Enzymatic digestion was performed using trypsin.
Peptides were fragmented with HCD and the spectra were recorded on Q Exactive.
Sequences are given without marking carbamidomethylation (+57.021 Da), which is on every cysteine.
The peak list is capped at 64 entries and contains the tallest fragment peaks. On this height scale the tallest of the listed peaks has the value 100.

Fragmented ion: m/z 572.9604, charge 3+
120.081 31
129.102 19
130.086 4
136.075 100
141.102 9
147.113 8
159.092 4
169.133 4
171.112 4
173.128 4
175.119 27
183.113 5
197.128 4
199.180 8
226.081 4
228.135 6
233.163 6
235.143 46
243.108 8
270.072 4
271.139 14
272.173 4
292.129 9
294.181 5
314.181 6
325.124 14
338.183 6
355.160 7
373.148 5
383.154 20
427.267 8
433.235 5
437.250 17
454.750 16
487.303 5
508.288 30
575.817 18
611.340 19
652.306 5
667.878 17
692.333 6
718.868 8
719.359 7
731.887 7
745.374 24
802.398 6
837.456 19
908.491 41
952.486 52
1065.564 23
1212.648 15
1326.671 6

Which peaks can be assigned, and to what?
136.075 = imm(Y), 952.486 = y7, 235.143 = a2, 120.081 = imm(F), 508.288 = y4, 175.119 = y1, 1065.564 = y8, 837.456 = y6, 437.250 = y3, 1212.648 = y9, 292.129 = internal YQ, 718.868 = y11-H2O²⁺, 243.108 = internal QN, 719.359 = y11-NH3²⁺, 338.183 = y2, 1326.671 = y10, 314.181 = internal K(gg)A, 652.306 = b5, 171.112 = internal AV

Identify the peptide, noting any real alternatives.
{"VYQNFIDSK(gg)AVYR": "98%"}